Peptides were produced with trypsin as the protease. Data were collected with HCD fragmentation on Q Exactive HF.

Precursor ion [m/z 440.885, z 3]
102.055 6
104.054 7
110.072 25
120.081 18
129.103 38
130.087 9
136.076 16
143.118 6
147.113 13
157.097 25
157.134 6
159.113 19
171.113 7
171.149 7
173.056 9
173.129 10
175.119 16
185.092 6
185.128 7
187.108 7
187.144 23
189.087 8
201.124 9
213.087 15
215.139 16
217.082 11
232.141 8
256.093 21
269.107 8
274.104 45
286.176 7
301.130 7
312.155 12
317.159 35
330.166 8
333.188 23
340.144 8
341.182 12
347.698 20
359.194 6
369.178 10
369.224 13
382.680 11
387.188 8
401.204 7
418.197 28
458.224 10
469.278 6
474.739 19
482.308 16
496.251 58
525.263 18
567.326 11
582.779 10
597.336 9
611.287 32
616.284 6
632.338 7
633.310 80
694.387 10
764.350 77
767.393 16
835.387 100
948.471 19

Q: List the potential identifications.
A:
1) VGDTLAMHYTGR: firm, 99%

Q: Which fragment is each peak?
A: 104.054 imm. M; 110.072 imm. H; 129.103 a2+; 136.076 imm. Y; 157.097 b2+; 157.134 internal LA-CO; 173.056 internal GD; 175.119 y1+; 185.128 internal LA; 187.144 internal TL-CO; 189.087 internal DT-CO; 215.139 internal TL; 217.082 internal DT; 232.141 y2+; 256.093 internal GDT-H2O; 269.107 internal MH; 274.104 internal GDT; 286.176 internal TLA; 301.130 internal HY; 312.155 internal DTL-H2O; 317.159 y5++; 330.166 internal DTL; 333.188 y3+; 340.144 internal AMH; 382.680 y6++; 387.188 internal GDTL; 401.204 internal DTLA; 418.197 y7++; 474.739 y8++; 496.251 y4+; 525.263 y9++; 582.779 y10++; 611.287 y11++; 616.284 y5-NH3+; 633.310 y5+; 764.350 y6+; 835.387 y7+; 948.471 y8+

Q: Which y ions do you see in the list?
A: y1, y2, y3, y4, y5, y6, y7, y8, y9, y10 and y11.

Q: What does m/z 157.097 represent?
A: That's b2+ at m/z 157.097, in other words the first 2 residues (VG), charge 1+.

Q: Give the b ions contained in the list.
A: b2.